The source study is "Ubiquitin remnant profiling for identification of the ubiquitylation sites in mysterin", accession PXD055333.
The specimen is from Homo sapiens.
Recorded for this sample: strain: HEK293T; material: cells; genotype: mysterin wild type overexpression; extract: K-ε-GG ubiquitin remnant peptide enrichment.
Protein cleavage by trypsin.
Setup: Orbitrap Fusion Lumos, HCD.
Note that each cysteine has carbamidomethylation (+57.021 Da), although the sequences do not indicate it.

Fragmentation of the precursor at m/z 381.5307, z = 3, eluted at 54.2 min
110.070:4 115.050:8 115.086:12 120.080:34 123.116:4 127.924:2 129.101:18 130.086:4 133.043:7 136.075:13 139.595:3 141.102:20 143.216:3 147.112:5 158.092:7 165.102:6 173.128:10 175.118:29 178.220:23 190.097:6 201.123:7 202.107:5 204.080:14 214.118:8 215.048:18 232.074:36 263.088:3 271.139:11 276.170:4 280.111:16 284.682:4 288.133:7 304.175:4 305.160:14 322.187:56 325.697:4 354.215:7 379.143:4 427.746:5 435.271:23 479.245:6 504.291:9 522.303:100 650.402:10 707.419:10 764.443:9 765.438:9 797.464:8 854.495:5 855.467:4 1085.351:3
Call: ACFK(+114.04)SIFR [0.99]
Modified residues: a diglycine remnant of ubiquitin on K4
Elemental formula: C51H79N15O13S
Calculated monoisotopic mass: 1141.5702 Da
Explained intensity: 57%
Backbone bonds with an ion: 6 of 7
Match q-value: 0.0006
Interpreted peaks:
m/z 175.118: y1
m/z 322.187: y2
m/z 435.271: y3
m/z 522.303: y4
m/z 764.443: y5
m/z 232.074: b2
m/z 379.143: b3
m/z 158.092: y1-NH3
m/z 304.175: y2-H2O
m/z 305.160: y2-NH3
m/z 504.291: y4-H2O
m/z 204.080: a2
m/z 173.128: internal SI-CO
m/z 201.123: internal SI
m/z 120.080: imm F
m/z 133.043: imm C(cam)